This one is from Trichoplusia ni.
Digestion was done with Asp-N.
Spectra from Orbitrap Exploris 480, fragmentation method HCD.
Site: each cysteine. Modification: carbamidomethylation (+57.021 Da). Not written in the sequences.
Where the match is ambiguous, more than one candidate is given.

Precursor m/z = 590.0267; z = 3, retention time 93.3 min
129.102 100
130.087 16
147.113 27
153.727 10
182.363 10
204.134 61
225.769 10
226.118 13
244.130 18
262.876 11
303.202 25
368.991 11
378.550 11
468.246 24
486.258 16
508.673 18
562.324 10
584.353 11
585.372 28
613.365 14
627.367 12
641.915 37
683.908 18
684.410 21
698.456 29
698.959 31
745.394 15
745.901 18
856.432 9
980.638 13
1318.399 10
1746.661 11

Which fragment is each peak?
y1-18 = 129.102, y2 = 204.134, y12^2 = 641.915, y13^2+i = 698.959, y13^2 = 698.456, y11^2 = 585.372, y1 = 147.113, y3 = 303.202, b4-18 = 468.246, b12^2+i = 684.410, DK internal = 244.130, b12^2 = 683.908, y14^3 = 508.673, y1-17 = 130.087, b4 = 486.258, b11^2 = 627.367, parent-17^3 = 584.353

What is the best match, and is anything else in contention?
[+42.0106]-SDKLLTLGQRVIVVGK
Confidence: high, 99%